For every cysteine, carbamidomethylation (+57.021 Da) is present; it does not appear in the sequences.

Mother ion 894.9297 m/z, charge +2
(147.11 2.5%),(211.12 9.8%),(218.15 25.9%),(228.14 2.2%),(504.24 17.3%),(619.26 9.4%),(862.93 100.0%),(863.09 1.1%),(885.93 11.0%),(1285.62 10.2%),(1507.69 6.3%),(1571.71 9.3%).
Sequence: ARPVGVLNM(+15.99)TDDGGGDAK [90%]
Mods: oxidation on M9
Elemental formula: C72H121N23O28S
Monoisotopic mass: 1787.8472 Da
Mass error: -1.3 ppm
Intensity explained: 96%
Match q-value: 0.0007
Protein match: Inorganic pyrophosphatase (ppa, Q88QF6)
Protein positions: 88-105
Neutral mass: 1787.845 Da
Residues the ladder does not order: A1-R2, P3-D11, G13-D16
Assigned peaks:
862.93,p-CH4SO++
218.15,y2
504.24,y6
885.93,p-H2O++
1285.62,b12
211.12,b2-NH3
619.26,y7
1571.71,b16
147.11,y1
228.14,b2

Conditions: Sample species: Pseudomonas putida KT2440. Sample details: strain: PaW85 (KT2440 isogenic); material: whole cells; genotype: wild type; medium: M9 glucose + casamino acids; time: mid-log phase. Digestion enzyme: trypsin. Spectra were acquired on LTQ Orbitrap XL.